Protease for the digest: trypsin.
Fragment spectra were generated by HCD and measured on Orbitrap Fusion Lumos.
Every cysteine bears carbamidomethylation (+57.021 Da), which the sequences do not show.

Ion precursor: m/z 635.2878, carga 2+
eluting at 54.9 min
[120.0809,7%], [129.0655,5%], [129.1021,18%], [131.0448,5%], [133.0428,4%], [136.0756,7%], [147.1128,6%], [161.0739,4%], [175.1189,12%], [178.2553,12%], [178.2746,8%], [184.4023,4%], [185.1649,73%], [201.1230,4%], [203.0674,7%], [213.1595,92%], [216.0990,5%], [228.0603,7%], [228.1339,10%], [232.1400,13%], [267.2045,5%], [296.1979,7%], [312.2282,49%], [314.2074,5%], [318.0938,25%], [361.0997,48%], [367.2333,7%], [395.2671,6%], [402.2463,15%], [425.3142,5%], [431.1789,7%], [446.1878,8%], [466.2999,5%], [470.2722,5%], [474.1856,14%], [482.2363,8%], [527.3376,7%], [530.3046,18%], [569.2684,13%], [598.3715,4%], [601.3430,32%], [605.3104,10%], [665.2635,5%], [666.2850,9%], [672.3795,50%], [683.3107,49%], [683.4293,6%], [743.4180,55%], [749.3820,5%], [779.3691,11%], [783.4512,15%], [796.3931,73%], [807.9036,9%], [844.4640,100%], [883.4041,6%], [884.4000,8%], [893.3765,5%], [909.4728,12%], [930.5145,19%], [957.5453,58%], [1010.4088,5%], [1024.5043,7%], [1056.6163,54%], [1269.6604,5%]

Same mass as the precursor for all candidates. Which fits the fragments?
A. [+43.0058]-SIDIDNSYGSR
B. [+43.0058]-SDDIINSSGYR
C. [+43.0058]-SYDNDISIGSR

Option B: [+43.0058]-SDDIINSSGYR.

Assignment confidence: 90%
Annotation: b1 131.0448; Y immonium 136.0756; y1 175.1189; b2-H2O 228.0603; b3 361.0997; a4 446.1878; b4 474.1856; y4 482.2363; y5 569.2684; y6-NH3 666.2850; y6 683.3107; y7-NH3 779.3691; y7 796.3931; y8 909.4728; y9 1024.5043